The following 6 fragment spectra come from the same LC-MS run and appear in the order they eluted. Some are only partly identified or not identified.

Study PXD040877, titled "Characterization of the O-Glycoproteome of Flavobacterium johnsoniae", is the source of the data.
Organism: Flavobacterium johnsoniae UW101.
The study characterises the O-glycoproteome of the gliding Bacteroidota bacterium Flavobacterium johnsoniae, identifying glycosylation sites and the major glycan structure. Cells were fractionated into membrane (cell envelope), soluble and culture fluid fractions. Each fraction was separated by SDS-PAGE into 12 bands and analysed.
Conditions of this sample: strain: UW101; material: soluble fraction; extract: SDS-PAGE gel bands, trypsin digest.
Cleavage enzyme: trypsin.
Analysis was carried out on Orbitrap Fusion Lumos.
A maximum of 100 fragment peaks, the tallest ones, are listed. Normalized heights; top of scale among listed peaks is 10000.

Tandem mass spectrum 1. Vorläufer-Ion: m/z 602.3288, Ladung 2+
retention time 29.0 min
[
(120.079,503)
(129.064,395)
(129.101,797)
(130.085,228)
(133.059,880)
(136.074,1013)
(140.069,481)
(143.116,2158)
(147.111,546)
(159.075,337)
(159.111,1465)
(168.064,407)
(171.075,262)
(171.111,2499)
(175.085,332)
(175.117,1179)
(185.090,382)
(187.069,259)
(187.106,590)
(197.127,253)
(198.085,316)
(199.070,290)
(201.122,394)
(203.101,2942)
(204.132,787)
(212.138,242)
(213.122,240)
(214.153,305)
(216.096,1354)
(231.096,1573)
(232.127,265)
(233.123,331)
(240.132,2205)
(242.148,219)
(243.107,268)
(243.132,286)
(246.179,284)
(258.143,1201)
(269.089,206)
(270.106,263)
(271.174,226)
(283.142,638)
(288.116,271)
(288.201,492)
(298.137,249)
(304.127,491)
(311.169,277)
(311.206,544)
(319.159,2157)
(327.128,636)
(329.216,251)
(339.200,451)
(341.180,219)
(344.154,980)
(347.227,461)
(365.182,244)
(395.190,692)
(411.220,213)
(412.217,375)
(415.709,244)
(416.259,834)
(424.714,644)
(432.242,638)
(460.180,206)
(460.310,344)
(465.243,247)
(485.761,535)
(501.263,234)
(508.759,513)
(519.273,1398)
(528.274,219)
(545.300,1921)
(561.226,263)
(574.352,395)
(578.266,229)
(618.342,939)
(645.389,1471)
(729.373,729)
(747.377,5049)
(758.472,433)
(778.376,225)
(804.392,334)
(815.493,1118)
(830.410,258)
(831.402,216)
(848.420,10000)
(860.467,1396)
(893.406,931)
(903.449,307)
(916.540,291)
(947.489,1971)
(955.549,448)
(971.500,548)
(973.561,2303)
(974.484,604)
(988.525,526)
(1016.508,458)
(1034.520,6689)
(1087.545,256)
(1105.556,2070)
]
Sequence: TEGTGIANLTVK
Chance of being right: 0.99
Other contenders: none
Labelled peaks: a2 203.101, y10 973.561, b2 231.096, y6 645.389, y8 815.493, y1-H2O 129.101, y1 147.111, y3 347.227, y10-H2O 955.549, y7 758.472, y5 574.352, y4 460.310, y9 916.540, y2 246.179, b3 288.116, b3-H2O 270.106, y3-H2O 329.216, y1-NH3 130.085

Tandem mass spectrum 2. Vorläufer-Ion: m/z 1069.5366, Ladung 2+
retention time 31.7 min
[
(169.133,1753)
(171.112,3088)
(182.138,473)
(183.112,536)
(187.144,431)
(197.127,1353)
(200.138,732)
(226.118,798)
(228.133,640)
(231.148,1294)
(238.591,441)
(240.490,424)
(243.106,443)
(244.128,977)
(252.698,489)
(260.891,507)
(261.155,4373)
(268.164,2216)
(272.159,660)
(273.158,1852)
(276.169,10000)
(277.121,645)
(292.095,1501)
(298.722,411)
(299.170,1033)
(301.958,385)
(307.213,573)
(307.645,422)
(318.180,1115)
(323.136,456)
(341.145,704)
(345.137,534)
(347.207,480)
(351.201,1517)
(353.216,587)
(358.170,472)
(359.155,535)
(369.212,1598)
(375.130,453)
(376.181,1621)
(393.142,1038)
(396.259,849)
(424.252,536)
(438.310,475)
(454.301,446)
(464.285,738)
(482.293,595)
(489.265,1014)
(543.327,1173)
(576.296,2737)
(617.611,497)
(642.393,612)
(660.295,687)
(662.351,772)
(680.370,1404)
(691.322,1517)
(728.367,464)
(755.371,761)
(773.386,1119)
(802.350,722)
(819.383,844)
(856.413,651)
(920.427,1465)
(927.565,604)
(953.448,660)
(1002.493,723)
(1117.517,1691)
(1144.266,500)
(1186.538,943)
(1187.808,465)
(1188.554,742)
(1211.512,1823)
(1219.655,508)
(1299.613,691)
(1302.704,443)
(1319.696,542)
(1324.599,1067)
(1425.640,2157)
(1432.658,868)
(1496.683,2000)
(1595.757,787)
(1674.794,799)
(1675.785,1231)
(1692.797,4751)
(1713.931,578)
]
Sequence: VAFKPVATIM[Dioxidation]QTQDSLDNK
Chance of being right: 0.90
Other contenders: none
Labelled peaks: int FK 276.169, y15 1692.797, y2 261.155, b2 171.112, y5 576.296, int PVA 268.164, y12 1425.640, y13 1496.683, y10 1211.512, int PV-CO 169.133, y3 376.181, int PVAT 369.212, y6 691.322, int M[Dioxidation]Q 292.095, y8 920.427, int PV 197.127, y15-NH3 1675.785, b5 543.327, b14-NH3(2+) 773.386, b3 318.180, y11 1324.599, int M[Dioxidation]QT 393.142, y4 489.265, y2-NH3 244.128, int KPVA 396.259, y7 819.383, y15-H2O 1674.794, y14 1595.757, b9(2+) 464.285, y7-NH3 802.350, int VAT 272.159, int IM[Dioxidation] 277.121, b6 642.393, b9 927.565, int PVATI 482.293, b12 1319.696, y3-NH3 359.155, int TQD 345.137, int AFK 347.207, y3-H2O 358.170, int M[Dioxidation]QT-H2O 375.130

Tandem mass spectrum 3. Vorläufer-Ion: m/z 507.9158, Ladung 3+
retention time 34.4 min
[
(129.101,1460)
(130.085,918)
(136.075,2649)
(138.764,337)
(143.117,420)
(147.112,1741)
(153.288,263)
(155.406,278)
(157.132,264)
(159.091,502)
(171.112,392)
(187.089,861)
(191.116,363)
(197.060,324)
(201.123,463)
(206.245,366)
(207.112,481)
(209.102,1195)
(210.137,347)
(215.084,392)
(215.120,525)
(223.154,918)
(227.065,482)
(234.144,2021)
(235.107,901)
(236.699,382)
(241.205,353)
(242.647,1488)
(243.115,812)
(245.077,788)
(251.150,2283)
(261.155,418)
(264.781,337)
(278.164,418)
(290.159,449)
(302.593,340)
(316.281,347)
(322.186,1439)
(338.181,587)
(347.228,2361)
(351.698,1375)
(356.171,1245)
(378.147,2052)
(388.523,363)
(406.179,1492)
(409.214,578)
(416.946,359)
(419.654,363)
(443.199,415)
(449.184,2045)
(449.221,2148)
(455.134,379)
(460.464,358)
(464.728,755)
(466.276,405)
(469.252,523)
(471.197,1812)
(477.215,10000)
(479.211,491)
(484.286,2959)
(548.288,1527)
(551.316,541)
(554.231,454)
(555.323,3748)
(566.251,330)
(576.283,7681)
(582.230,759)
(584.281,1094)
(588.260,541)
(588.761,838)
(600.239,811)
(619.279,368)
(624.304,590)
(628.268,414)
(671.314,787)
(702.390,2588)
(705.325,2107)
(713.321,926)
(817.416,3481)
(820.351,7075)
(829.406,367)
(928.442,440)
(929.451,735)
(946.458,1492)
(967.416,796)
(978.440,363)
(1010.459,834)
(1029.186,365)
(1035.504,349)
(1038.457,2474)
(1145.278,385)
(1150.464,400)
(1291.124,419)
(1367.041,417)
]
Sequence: no reliable match

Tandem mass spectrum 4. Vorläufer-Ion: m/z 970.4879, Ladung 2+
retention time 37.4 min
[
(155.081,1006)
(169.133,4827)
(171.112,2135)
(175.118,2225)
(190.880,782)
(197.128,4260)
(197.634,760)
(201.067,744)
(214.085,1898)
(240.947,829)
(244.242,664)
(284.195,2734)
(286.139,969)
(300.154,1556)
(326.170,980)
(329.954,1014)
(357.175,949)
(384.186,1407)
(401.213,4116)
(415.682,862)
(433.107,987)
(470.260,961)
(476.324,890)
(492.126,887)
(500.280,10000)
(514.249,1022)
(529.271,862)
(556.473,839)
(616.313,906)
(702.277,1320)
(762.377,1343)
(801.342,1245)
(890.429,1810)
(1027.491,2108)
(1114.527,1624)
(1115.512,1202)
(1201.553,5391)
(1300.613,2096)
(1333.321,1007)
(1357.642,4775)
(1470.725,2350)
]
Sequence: GILADLGVSSHQFDVPER
Chance of being right: 0.99
Other contenders: none
Labelled peaks: y4 500.280, y10 1201.553, int VP-CO 169.133, y12 1357.642, int VP 197.128, y3 401.213, b3 284.195, y13 1470.725, y1 175.118, b2 171.112, y8 1027.491, y11 1300.613, y7 890.429, y9 1114.527, int LAD 300.154, y3-NH3 384.186, y6 762.377, int VPE 326.170, int DLG 286.139, b5 470.260, int ADLG 357.175

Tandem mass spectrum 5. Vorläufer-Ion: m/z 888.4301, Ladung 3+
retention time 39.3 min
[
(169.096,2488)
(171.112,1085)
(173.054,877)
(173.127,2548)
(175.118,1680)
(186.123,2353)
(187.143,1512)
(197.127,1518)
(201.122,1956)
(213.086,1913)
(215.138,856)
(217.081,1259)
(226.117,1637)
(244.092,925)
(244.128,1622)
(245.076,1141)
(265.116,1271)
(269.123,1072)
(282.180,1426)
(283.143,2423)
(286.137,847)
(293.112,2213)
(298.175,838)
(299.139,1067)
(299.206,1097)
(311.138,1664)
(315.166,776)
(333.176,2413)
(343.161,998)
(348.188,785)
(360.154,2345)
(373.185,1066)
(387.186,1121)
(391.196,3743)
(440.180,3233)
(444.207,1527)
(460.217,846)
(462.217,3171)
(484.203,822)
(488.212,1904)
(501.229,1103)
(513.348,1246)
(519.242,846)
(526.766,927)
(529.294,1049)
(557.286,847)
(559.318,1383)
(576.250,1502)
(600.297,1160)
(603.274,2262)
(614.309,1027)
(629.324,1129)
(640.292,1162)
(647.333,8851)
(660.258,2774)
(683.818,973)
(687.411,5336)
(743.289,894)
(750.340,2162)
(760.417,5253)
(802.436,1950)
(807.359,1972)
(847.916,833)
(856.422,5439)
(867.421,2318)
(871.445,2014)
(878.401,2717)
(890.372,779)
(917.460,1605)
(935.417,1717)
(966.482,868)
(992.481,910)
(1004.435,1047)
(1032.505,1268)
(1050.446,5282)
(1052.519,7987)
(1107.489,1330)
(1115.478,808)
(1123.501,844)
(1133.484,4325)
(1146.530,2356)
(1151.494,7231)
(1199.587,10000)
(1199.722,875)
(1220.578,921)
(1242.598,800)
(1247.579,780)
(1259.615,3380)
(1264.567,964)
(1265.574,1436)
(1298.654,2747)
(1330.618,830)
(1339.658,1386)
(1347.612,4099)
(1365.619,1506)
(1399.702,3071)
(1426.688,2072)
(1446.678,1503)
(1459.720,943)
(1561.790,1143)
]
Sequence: KDFPDFGAGDTITVFYEIK[Carbamidomethyl]EGEK
Chance of being right: 0.70
Other contenders: none
Labelled peaks: y9 1199.587, y5 647.333, y8 1052.519, b11 1151.494, y14-NH3(2+) 856.422, b10 1050.446, y6 760.417, b11-H2O 1133.484, b13-H2O 1347.612, b3 391.196, int FYE 440.180, y4 462.217, y11 1399.702, y10 1298.654, b8 878.401, int TV-CO 173.127, int FY-CO 283.143, y3 333.176, int DFP 360.154, b5 603.274, int YE 293.112, b6 750.340, y7-H2O 871.445, b7 807.359, int TV 201.122, int PD 213.086, int PDFGA 488.212, b9 935.417, int FY 311.138, b2-H2O 226.117, b2 244.128, y4-H2O 444.207, int TI-H2O 197.127, int TI-CO 187.143, b13 1365.619, b14-H2O 1446.678, b11(2+) 576.250, b12 iso1 1265.574, int YE-CO 265.116, int DT 217.081, y9(2+) 600.297, y5-H2O 629.324, int GDTI 387.186, int K[Carbamidomethyl]EGE 501.229, int IK[Carbamidomethyl] 299.206, b3-H2O 373.185, b12 1264.567, y8(2+) 526.766, int AGD 244.092, int GD 173.054, int TI 215.138, int EIK[Carbamidomethyl]E 557.286, a11 1123.501, int TVF 348.188, y3-H2O 315.166

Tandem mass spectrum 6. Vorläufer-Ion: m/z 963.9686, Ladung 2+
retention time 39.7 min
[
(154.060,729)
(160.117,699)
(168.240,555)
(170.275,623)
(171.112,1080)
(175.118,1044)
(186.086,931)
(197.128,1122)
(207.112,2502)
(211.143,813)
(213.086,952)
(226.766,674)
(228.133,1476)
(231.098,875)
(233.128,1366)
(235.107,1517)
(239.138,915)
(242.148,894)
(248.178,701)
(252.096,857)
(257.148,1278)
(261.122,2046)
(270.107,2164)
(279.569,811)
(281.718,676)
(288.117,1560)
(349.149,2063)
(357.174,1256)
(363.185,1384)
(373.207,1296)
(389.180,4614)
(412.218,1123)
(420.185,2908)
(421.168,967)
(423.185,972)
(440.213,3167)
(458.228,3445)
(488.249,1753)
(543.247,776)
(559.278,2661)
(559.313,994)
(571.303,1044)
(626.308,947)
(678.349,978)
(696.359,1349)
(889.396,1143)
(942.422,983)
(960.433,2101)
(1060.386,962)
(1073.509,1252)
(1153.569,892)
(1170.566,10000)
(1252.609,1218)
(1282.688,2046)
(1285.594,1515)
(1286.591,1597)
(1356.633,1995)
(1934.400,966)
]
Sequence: [Acetyl]-TSGLGIADPIATNDTPEGR
Chance of being right: 0.80
Other contenders: none
Labelled peaks: y11 1170.566, b5-H2O 440.213, y5 559.278, b3-H2O 270.107, y9 960.433, y13 1356.633, y12 iso1 1286.591, b3 288.117, y12 1285.594, int GLG 228.133, int GIAD 357.174, y10 1073.509, y8 889.396, int GL 171.112, y1 175.118, b6 571.303, y9-H2O 942.422, b2-H2O 213.086, int GIA 242.148, b2 231.098, int PI 211.143